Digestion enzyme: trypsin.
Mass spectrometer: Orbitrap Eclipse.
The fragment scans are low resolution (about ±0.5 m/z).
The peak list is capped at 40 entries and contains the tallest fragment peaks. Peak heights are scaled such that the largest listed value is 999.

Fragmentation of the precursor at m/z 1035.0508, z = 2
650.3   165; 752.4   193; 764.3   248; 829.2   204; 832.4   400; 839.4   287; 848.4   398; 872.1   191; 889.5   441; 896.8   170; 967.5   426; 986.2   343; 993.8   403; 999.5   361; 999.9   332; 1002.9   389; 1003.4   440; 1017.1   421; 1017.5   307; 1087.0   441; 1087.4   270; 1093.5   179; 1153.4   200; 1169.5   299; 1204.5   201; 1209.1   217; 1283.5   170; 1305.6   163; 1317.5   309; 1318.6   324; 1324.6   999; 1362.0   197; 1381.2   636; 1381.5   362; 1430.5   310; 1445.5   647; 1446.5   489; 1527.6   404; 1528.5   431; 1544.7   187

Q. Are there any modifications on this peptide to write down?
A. The answer is no.

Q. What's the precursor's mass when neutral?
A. In daltons, 2068.087, from (m/z − 1.00728) × 2.

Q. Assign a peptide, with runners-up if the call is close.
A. LGQLLVYEWQSESYILK
Estimated confidence: 99%

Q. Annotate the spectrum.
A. 752.4 -> y6, 839.4 -> y7, 967.5 -> y8, 1153.4 -> y9, 1445.5 -> y11, 1544.7 -> y12, 829.2 -> y13²⁺, 1317.5 -> b11

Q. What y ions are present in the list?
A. y6, y7, y8, y9, y11, y12 and y13.

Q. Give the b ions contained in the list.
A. b11.

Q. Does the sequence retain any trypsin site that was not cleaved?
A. There are none.

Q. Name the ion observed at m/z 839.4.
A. m/z 839.4 represents y7, namely the last 7 residues (SESYILK), charge 1+.